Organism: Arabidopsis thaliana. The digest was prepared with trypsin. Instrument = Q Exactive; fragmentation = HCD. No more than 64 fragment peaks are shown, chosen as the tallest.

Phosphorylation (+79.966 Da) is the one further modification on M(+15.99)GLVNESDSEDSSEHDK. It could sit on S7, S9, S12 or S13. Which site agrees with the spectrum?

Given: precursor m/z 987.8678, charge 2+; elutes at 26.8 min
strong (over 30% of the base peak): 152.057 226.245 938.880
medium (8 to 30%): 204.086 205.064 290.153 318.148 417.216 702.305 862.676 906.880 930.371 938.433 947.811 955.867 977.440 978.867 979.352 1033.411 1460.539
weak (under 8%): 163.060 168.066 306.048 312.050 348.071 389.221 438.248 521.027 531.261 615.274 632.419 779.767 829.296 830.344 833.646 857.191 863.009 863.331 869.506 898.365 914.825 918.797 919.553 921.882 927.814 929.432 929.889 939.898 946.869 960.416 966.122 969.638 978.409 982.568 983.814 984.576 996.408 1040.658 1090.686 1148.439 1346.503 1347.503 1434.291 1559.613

S7 bears the modification, and the peptide is M(+15.99)GLVNES(+79.97)DSEDSSEHDK. With the modification on S7 there is a fit to y9 at 1033.411 and y10 at 1148.439; with it on S9 there is not. A fit to y6 at 702.305, y9 at 1033.411 and y10 at 1148.439 is obtained with S7 and not with S12. S7 fits y6 at 702.305, y9 at 1033.411 and y10 at 1148.439; the alternative, S13, fails to.

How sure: very high
Identified fragments: 615.274 y5 | 702.305 y6 | 1033.411 y9 | 1148.439 y10 | 779.767 y13++ | 829.296 y14++ | 205.064 b2 | 318.148 b3 | 417.216 b4 | 531.261 b5 | 914.825 b16++ | 1346.503 y12-H3PO4 | 1460.539 y13-H3PO4 | 1559.613 y14-H3PO4 | 290.153 a3 | 389.221 a4 | 938.880 precursor-H3PO4++ | 955.867 precursor-CH4SO++ | 978.867 precursor-H2O++ | 979.352 precursor-NH3++ | 1347.503 y12-H3PO4 M+1